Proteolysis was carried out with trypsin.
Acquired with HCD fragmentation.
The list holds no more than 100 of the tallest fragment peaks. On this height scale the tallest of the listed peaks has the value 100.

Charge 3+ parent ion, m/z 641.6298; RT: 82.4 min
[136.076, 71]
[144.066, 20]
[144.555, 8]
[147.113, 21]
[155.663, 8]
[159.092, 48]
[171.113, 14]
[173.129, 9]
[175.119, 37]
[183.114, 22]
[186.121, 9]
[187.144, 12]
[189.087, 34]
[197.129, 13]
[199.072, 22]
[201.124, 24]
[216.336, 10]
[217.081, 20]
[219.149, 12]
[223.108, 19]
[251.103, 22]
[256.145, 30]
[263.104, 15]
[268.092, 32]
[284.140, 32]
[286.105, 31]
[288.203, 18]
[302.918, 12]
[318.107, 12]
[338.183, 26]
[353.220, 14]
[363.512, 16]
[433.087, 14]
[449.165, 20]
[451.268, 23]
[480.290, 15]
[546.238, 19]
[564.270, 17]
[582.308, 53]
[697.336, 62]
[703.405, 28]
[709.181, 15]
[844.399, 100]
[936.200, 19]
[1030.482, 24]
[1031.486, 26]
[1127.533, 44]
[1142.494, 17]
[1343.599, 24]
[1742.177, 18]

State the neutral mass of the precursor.
Take the m/z, subtract 1.00728, multiply what remains by 3, and you get 1921.868 Da.

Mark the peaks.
{"175.119": "y1+", "288.203": "y2+", "451.268": "y3+", "582.308": "y4+", "697.336": "y5+", "844.399": "y6+", "1030.482": "y7+", "1127.533": "y8+", "564.270": "y8++", "1343.599": "y10+", "217.081": "b2+", "199.072": "b2-H2O+", "286.105": "b3-H2O+", "449.165": "b4-H2O+", "189.087": "a2+", "173.129": "internal IS-CO", "183.114": "internal IS-H2O", "201.124": "internal IS", "223.108": "internal SY-CO", "251.103": "internal SY", "256.145": "internal PW-CO", "263.104": "internal FD", "284.140": "internal PW", "546.238": "internal PWFD", "136.076": "imm(Y)", "159.092": "imm(W)", "1031.486": "y7+ isotope"}

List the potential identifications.
DTSYISEPWFDMYLR [0.99]

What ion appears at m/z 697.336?
m/z 697.336 is labelled y5+, which refers to the last 5 residues (DMYLR), charge 1+.

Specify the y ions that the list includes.
y1, y2, y3, y4, y5, y6, y7, y8 and y10.

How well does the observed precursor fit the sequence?
Expected m/z 641.6258; deviation +6.2 ppm.

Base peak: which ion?
The m/z 844.399 peak is y6+, meaning the last 6 residues (FDMYLR), charge 1+.